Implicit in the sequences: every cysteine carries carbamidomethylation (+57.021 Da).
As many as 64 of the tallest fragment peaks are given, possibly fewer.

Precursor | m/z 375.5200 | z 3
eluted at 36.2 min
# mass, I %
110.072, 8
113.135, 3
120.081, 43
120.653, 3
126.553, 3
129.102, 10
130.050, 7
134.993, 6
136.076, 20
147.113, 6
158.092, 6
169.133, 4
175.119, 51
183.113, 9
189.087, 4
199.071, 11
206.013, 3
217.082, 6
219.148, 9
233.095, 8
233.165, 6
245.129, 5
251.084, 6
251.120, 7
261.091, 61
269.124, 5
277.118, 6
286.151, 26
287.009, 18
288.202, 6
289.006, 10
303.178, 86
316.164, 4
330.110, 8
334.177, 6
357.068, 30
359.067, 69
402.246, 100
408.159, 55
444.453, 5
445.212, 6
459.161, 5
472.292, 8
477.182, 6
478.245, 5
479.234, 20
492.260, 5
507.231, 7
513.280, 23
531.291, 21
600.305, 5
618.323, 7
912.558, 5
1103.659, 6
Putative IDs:
1. MEFVSEVQR, probability 0.99
PTMs: none; Precursor mass error: +4.4 ppm; Matched intensity: 64%; Cleavages seen: 7 of 8; Protein match: Small ribosomal subunit protein mS26 (MRPS26, Q9BYN8); Organism: Homo sapiens; Neutral mass: 1123.538 Da
Fragment ions: imm F at 120.081; y1-NH3 at 158.092; y1 at 175.119; internal SE-CO at 189.087; internal SE-H2O at 199.071; internal SE at 217.082; a2 at 233.095; b2 at 261.091; internal EF at 277.118; y2-NH3 at 286.151; y2 at 303.178; internal FVS-H2O at 316.164; internal FVS at 334.177; y3 at 402.246; b3 at 408.159; a4 at 479.234; b4 at 507.231; y4-H2O at 513.280; y4 at 531.291; y5-H2O at 600.305; y5 at 618.323

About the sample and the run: organism=Homo sapiens. The peptides come from proteins digested with trypsin. Fragmentation | HCD.